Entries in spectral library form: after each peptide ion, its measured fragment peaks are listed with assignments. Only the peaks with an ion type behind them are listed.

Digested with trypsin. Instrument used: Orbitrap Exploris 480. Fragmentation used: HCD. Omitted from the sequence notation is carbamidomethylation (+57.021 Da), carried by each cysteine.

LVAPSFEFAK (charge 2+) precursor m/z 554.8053
102.055 ... 6 imm. E,
120.081 ... 34 imm. F,
129.102 ... 13 y(1)-H2O,
130.086 ... 5 y(1)-NH3,
141.102 ... 10 AP-CO internal,
147.113 ... 9 y(1),
157.097 ... 5 PS-CO internal,
169.097 ... 10 AP internal,
185.092 ... 4 PS internal,
185.165 ... 100 a(2),
201.123 ... 6 y(2)-NH3,
213.160 ... 80 b(2),
277.119 ... 5 FE internal,
284.197 ... 10 b(3),
365.218 ... 8 y(3),
413.210 ... 31 y(7) 2+,
448.730 ... 8 y(8) 2+,
461.203 ... 7 PSFE internal,
494.263 ... 6 y(4),
608.268 ... 4 PSFEF internal,
641.334 ... 9 y(5),
679.305 ... 9 PSFEFA internal,
728.361 ... 23 y(6),
825.414 ... 76 y(7),
878.440 ... 4 y(8)-H2O,
896.451 ... 77 y(8),
995.518 ... 8 y(9)
Certainty: very high

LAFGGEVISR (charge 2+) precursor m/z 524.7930
102.055 ... 5 imm. E,
120.081 ... 89 imm. F,
157.133 ... 53 a(2),
175.119 ... 22 y(1),
177.102 ... 5 FG-CO internal,
185.129 ... 44 b(2),
201.123 ... 8 IS internal,
205.097 ... 11 FG internal,
229.117 ... 5 EV internal,
262.151 ... 7 y(2),
375.235 ... 12 y(3),
432.732 ... 15 y(8) 2+,
474.302 ... 18 y(4),
603.344 ... 11 y(5),
660.367 ... 35 y(6),
717.388 ... 100 y(7),
864.456 ... 94 y(8),
935.493 ... 31 y(9)
Certainty: high

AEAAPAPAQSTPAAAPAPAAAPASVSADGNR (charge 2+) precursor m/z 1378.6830
175.119 ... 6 y(1),
240.134 ... 4 AAP internal,
272.124 ... 12 b(3),
297.155 ... 12 PAQ internal,
337.186 ... 7 APAP internal,
343.161 ... 12 b(4),
346.183 ... 23 y(3),
369.176 ... 6 EAAP internal,
440.214 ... 6 b(5),
461.210 ... 6 y(4),
465.245 ... 11 PAPAQ internal,
483.256 ... 4 a(6),
485.234 ... 8 PAQST internal,
511.250 ... 16 b(6),
532.247 ... 4 y(5),
552.275 ... 4 PAPAQS internal,
619.279 ... 21 y(6),
679.339 ... 9 b(8),
718.352 ... 6 y(7),
805.380 ... 9 y(8),
807.398 ... 14 b(9),
876.414 ... 4 y(9),
894.435 ... 8 b(10),
973.468 ... 65 y(10),
977.466 ... 13 b(11)-H2O,
995.479 ... 22 b(11),
1044.506 ... 20 y(11),
1115.543 ... 13 y(12),
1123.566 ... 19 y(25) 2+,
1163.566 ... 7 b(13),
1207.605 ... 26 y(27) 2+,
1234.608 ... 15 b(14),
1243.120 ... 4 y(28) 2+,
1243.623 ... 8 y(28) 2+ isotope,
1283.633 ... 43 y(14),
1305.642 ... 29 b(15),
1354.668 ... 5 y(15),
1451.724 ... 100 y(16),
1473.732 ... 11 b(17),
1522.758 ... 33 y(17),
1593.801 ... 11 y(18),
1761.897 ... 55 y(20),
1783.901 ... 8 b(21),
1862.945 ... 8 y(21),
1949.960 ... 10 y(22),
2246.132 ... 5 y(25)
Certainty: very high

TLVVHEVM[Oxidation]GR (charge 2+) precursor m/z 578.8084
102.055 ... 13 imm. E,
110.071 ... 50 imm. H,
175.119 ... 39 y(1),
187.144 ... 58 a(2),
215.139 ... 100 b(2),
314.207 ... 49 b(3),
372.675 ... 39 y(6) 2+,
422.205 ... 19 y(7) 2+,
439.745 ... 10 y(8)-CH4SO 2+,
471.739 ... 22 y(8) 2+,
478.240 ... 13 y(4),
546.811 ... 30 parent-CH4SO 2+,
607.287 ... 26 y(5),
680.346 ... 31 y(6)-CH4SO,
744.344 ... 78 y(6),
843.415 ... 37 y(7),
942.464 ... 28 y(8)
Certainty: very high

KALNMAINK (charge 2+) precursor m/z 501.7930
101.107 ... 4 a(1),
129.102 ... 100 y(1)-H2O,
130.087 ... 6 y(1)-NH3,
147.113 ... 16 y(1),
183.112 ... 5 b(2)-NH3,
200.139 ... 4 b(2),
244.130 ... 6 y(2)-NH3,
261.155 ... 13 y(2),
374.240 ... 5 y(3),
430.208 ... 3 ALNM internal,
492.785 ... 11 parent-H2O 2+,
493.280 ... 12 parent-NH3 2+,
576.313 ... 12 y(5),
612.317 ... 5 b(6)-NH3,
629.341 ... 6 b(6),
690.359 ... 8 y(6),
742.429 ... 7 b(7),
803.446 ... 13 y(7),
857.454 ... 7 y(8)-NH3,
874.483 ... 19 y(8)
Certainty: very high

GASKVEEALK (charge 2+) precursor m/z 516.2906
101.071 ... 11 a(2),
102.055 ... 5 imm. E,
129.066 ... 22 b(2),
129.102 ... 100 y(1)-H2O,
130.086 ... 19 y(1)-NH3,
147.113 ... 50 y(1),
216.098 ... 4 b(3),
260.196 ... 11 y(2),
331.235 ... 7 y(3),
408.744 ... 6 y(7) 2+,
425.251 ... 8 b(5)-H2O,
443.261 ... 10 b(5),
452.260 ... 19 y(8) 2+,
460.278 ... 5 y(4),
486.253 ... 5 KVEE internal,
507.286 ... 6 parent-H2O 2+,
572.306 ... 5 b(6),
589.318 ... 18 y(5),
688.388 ... 41 y(6),
701.352 ... 8 b(7),
772.383 ... 18 b(8),
816.479 ... 9 y(7),
885.475 ... 12 b(9),
903.509 ... 12 y(8)
Certainty: very high